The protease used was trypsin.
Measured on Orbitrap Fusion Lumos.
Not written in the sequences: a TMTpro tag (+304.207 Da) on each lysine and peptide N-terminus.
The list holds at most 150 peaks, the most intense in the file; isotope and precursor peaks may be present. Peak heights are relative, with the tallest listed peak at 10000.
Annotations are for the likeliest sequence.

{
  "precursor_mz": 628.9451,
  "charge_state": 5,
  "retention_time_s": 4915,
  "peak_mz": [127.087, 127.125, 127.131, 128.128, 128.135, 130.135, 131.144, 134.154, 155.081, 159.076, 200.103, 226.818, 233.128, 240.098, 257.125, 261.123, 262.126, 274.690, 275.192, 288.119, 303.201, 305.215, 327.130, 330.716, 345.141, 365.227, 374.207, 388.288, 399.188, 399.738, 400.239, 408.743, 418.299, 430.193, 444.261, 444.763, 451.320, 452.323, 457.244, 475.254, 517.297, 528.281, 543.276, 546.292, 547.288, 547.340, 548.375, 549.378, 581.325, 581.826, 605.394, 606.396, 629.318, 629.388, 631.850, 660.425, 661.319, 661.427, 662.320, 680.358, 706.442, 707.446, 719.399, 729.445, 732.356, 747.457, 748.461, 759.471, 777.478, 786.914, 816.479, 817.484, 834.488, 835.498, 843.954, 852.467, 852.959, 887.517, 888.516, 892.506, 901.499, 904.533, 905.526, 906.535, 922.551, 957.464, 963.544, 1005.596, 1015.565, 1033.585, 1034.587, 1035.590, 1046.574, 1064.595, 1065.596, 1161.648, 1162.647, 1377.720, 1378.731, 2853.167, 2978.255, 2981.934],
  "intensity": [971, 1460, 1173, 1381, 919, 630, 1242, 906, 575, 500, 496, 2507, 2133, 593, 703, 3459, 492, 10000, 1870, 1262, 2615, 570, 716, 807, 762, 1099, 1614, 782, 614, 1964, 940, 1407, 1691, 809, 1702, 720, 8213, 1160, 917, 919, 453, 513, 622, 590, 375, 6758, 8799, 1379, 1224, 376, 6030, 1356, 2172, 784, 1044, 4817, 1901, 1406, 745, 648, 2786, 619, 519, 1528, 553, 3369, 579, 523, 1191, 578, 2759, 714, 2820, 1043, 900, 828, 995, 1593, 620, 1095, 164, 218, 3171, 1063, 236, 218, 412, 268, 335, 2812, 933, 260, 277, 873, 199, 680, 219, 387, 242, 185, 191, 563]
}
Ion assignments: 274.690 y2++ | 548.375 y2+ | 451.320 y1+ | 547.340 b2+ | 605.394 y3+ | 660.425 b3+ | 261.123 internal PY | 747.457 b4+ | 905.526 b6+ | 834.488 b5+ | 1033.585 b7+ | 706.442 y4+ | 816.479 b5-H2O+ | 303.201 y3++ | 233.128 internal PY-CO | 661.319 internal PYITAD | 275.192 y2++ 13C | 418.299 b1+ | 374.207 internal LPY | 887.517 b6-H2O+ | 729.445 b4-H2O+ | 127.125 reporter ion | 661.427 b3+ 13C | 128.128 reporter ion | 549.378 y2+ 13C | 606.396 y3+ 13C | 288.119 internal TAD | 131.144 reporter ion | 777.478 y5+ | 127.131 reporter ion | 452.323 y1+ 13C | 892.506 y6+ | 906.535 b6+ 13C | 835.498 b5+ 13C | 127.087 internal GP-CO | 1034.587 b7+ 13C | 475.254 internal PYIT | 128.135 reporter ion | 134.154 reporter ion | 1064.595 y8+ | 430.193 internal TDVN | 345.141 internal QTD | 662.320 internal PYITAD 13C | 327.130 internal QTD-H2O | 817.484 b5-H2O+ 13C | 257.125 internal QQ | 1161.648 b8+ | 130.135 reporter ion | 888.516 b6-H2O+ 13C | 707.446 y4+ 13C | 546.292 internal PYITA | 748.461 b4+ 13C | 155.081 internal GP | 305.215 cleaved tag | 759.471 y5-H2O+ | 719.399 y11++ | 159.076 internal SA | 200.103 internal AQ | 262.126 internal PY 13C | 963.544 y7+ | 1377.720 b10+ | 1046.574 y8-H2O+ | 1005.596 a7+ | 1035.590 b7+ 13C2 | 1378.731 b10+ 13C | 1162.647 b8+ 13C | 1065.596 y8+ 13C
Peptide matches:
1. IELSSAQQTDVNLPYITADATGPK: 0.99
Monoisotopic mass: 3139.6898 Da
Precursor error: -0.2 ppm
Bonds covered: 18 of 23
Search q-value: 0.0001
Residues whose order the peaks leave open: T9-D10, V11-L13, P14-I16